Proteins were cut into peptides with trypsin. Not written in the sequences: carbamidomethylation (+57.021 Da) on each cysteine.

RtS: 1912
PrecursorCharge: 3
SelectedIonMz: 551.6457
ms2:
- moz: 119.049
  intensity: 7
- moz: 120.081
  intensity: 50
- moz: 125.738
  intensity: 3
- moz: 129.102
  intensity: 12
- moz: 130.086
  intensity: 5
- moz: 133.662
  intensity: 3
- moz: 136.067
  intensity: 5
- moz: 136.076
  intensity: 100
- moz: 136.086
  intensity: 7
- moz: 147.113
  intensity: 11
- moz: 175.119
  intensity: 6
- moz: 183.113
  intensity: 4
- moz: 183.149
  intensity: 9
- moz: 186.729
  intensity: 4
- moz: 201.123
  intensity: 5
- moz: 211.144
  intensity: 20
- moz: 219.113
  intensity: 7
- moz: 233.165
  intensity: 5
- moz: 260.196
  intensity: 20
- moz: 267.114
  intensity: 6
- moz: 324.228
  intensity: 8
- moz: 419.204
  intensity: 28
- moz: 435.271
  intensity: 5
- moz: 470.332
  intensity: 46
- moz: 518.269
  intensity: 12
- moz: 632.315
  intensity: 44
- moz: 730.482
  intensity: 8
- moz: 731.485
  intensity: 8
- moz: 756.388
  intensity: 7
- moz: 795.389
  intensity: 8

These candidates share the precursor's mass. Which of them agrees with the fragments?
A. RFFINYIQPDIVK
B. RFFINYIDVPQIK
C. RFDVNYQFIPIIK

Answer: C

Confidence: secure
Interpreted peaks: 136.076: immonium Y | 120.081: immonium F | 470.332: y4 | 632.315: b5 | 419.204: b3 | 260.196: y2 | 211.144: int(IP) | 518.269: b4 | 129.102: y1-H2O | 147.113: y1 | 183.149: int(IP-CO) | 324.228: int(IPI) | 730.482: y6 | 130.086: y1-NH3